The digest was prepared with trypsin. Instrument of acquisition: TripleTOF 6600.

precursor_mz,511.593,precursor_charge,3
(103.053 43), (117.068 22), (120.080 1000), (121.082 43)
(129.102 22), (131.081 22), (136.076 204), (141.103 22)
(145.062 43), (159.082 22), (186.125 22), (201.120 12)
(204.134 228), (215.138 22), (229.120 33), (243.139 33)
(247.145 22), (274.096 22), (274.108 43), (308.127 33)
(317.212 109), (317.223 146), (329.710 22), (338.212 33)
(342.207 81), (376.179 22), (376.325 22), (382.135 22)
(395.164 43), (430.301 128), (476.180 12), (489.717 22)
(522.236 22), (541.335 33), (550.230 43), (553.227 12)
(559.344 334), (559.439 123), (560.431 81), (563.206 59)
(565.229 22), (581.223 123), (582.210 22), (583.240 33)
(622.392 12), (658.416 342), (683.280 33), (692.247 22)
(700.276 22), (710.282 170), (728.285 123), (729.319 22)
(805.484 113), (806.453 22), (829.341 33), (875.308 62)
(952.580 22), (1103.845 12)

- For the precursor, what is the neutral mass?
  A neutral mass of 1531.757 Da follows from (m/z − 1.00728) × 3.

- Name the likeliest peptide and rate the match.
  SGYSADFFVELLGK - 0.99

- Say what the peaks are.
  204.134 -> y2, 317.223 -> y3, 430.301 -> y4, 559.344 -> y5, 658.416 -> y6, 329.710 -> y6²⁺, 805.484 -> y7, 952.580 -> y8, 145.062 -> b2, 308.127 -> b3, 395.164 -> b4, 581.223 -> b6, 728.285 -> b7, 129.102 -> y1-H2O, 186.125 -> y2-H2O, 541.335 -> y5-H2O, 563.206 -> b6-H2O, 710.282 -> b7-H2O, 117.068 -> a2, 553.227 -> a6, 201.120 -> internal-VE-CO, 215.138 -> internal-EL-CO, 229.120 -> internal-VE, 243.139 -> internal-EL, 247.145 -> internal-FV, 274.108 -> internal-SAD, 342.207 -> internal-VEL, 120.080 -> Imm-F, 136.076 -> Imm-Y, 121.082 -> Imm-F 13C

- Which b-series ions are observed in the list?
  b2, b3, b4, b6 and b7.

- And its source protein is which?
  Basic secretory protease (BSP_2, A0A438EPU2), residues 227 to 240 (not unique: other genes encoding it, 3).